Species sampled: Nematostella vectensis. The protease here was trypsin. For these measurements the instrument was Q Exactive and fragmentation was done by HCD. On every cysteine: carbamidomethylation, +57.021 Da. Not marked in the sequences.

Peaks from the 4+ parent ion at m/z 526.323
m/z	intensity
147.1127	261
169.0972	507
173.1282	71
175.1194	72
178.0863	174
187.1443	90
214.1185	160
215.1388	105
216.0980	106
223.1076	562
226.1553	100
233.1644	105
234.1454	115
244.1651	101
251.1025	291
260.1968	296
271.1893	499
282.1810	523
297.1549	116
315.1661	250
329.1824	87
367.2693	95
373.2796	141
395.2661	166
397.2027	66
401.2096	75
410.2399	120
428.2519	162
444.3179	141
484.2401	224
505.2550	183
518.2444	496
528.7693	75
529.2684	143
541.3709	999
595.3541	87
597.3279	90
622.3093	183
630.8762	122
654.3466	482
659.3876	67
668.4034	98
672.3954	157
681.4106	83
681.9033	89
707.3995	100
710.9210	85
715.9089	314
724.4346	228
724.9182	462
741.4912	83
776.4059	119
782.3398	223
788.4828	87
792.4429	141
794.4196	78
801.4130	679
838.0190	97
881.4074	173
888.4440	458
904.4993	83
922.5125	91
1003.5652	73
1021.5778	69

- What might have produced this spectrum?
  VNTLVKPRPPSATSIPAILK
P(correct): 99%

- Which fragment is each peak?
  y5 (541.37) | internal IPA (282.18) | y5(2+) (271.19) | b14(2+) (724.92) | b14-H2O(2+) (715.91) | y2 (260.20) | y1 (147.11) | b3 (315.17) | y14(2+) (724.43) | internal IPAI (395.27) | b4 (428.25) | b2 (214.12) | b13-H2O(2+) (672.40) | y3 (373.28) | y4 (444.32) | b12(2+) (630.88) | b4-H2O (410.24) | b3-H2O (297.15) | y19(3+) (668.40) | y16(2+) (838.02) | y3(2+) (187.14) | internal NTL (329.18) | b11(2+) (595.35) | y15(2+) (788.48) | y7 (741.49)

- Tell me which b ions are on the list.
  b2, b3, b4, b11, b12 and b14.

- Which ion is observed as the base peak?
  The peak at m/z 541.3709 comes from y5, that is, the last 5 residues (PAILK), charge 1+.

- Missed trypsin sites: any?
  Count: 0.